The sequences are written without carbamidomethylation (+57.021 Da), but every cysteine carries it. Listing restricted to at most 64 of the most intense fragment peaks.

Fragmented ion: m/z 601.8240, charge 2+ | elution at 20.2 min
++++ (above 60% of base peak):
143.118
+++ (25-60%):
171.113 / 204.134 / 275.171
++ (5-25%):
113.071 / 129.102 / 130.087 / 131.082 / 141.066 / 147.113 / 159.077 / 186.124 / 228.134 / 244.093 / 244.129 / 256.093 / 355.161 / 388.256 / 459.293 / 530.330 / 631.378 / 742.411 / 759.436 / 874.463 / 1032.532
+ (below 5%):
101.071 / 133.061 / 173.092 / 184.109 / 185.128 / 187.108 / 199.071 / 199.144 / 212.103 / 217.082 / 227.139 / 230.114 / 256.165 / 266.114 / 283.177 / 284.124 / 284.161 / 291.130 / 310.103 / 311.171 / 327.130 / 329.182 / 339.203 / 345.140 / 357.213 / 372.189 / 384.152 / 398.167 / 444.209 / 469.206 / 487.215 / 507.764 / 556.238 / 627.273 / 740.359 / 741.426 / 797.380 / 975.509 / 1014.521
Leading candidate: GLGTDQTAALAGK
Confidence in the match: confident
Also possible: none
Elemental formula: C50H87N15O19
Theoretical neutral mass: 1201.6303 Da
Precursor mass error: +2.6 ppm
Precursor neutral mass: 1201.633 Da
Marked peaks: a2 (143.118); y3 (275.171); y2 (204.134); b2 (171.113); y1-18 (129.102); y4 (388.256); y7 (631.378); y6 (530.330); y5 (459.293); y1 (147.113); GT-28 internal (131.082); GT internal (159.077); b3 (228.134); GT-18 internal (141.066); y9 (874.463); y2-18 (186.124); y1-17 (130.087); DQ internal (244.093); TAA internal (244.129); y8 (759.436); y11 (1032.532); y8-17 (742.411); TDQ-18 internal (327.130); TDQ internal (345.140); AAL internal (256.165); immonium Q (101.071); TA internal (173.092); TD internal (217.082); QT internal (230.114); TAAL internal (357.213); QTAA internal (372.189); y2-17 (187.108); AL internal (185.128); y11-18^2 (507.764); TD-18 internal (199.071); b9-18 (797.380); QT-18 internal (212.103); y10 (975.509); b4-18 (311.171); b4 (329.182); b5 (444.209); y8-18 (741.426); y11-18 (1014.521)

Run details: Protease for the digest: trypsin. Mass spectrometer used: Q Exactive.